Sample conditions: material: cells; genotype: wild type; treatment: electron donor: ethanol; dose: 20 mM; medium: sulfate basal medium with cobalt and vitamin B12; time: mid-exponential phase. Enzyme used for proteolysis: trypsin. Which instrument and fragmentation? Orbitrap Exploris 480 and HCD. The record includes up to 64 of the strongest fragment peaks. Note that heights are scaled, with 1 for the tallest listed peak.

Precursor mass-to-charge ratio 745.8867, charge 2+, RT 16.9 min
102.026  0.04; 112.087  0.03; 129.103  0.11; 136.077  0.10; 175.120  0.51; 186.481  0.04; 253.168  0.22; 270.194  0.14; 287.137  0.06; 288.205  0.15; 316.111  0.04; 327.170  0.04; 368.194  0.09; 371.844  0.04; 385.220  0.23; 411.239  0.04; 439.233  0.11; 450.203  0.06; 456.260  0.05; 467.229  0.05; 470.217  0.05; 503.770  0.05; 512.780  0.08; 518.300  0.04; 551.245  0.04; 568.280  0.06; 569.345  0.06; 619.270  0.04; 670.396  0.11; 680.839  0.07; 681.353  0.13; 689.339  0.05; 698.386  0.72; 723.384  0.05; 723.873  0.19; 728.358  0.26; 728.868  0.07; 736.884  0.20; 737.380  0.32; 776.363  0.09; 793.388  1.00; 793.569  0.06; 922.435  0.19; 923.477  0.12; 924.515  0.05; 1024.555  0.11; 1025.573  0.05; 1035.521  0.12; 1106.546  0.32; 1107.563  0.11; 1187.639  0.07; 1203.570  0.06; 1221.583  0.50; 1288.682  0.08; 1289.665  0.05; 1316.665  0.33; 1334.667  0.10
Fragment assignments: 175.120 y1 +R | 467.229 y3 +YE | 568.280 y4 +T | 793.388 y6 +PQ | 922.435 y7 +E | 1035.521 y8 +L | 1106.546 y9 +A | 1221.583 y10 +D | 689.339 y11^2+ +R | 270.194 b2 +LR | 385.220 b3 +D | 456.260 b4 +A | 569.345 b5 +L | 698.386 b6 +E | 1024.555 b9 +PQT | 512.780 b9^2+ | 1316.665 b11 +YE | 287.137 y2-NH3 | 450.203 y3-NH3 | 551.245 y4-NH3 | 776.363 y6-NH3 | 1203.570 y10-H2O | 680.839 y11-NH3^2+ | 253.168 b2-NH3 | 368.194 b3-NH3 | 439.233 b4-NH3 | 681.353 b6-NH3 | 503.770 b9-H2O^2+ | 670.396 a6 | 736.884 p-H2O^2+ | 737.380 p-NH3^2+ | 327.170 int PQT | 112.087 imm(R-NH3) | 136.077 imm(Y)
Candidate: LRDALEPQTYER
ID confidence: 0.99
Error: +4.3 ppm